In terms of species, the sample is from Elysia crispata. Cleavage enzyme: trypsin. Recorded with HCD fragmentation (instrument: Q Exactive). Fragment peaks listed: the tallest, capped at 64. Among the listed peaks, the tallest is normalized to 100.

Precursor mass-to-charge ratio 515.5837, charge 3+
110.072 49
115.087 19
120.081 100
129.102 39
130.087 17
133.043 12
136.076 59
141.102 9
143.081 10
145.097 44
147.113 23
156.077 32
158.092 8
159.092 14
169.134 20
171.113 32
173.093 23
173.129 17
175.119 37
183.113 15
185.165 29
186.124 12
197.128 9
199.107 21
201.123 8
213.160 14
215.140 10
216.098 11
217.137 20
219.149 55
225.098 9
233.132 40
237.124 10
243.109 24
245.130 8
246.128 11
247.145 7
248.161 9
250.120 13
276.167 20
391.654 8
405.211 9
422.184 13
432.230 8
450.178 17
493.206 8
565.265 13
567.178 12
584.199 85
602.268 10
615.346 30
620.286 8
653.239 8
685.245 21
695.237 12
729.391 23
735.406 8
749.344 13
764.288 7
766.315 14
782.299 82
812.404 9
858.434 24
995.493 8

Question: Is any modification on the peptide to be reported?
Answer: No modifications to list.

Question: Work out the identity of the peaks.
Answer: y1 (175.119) | y2 (276.167) | y3 (405.211) | y5 (615.346) | y6 (729.391) | y7 (858.434) | y8 (995.493) | b2 (173.093) | y1-NH3 (158.092) | a2 (145.097) | H immonium (110.072) | F immonium (120.081)

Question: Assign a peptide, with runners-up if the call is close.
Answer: TAEFTHENPLETR - almost certain, 99%

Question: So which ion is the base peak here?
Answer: It is F immonium at m/z 120.081: the immonium ion of phenylalanine.

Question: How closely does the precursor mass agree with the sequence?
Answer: Calc. m/z 515.5828, error +1.7 ppm.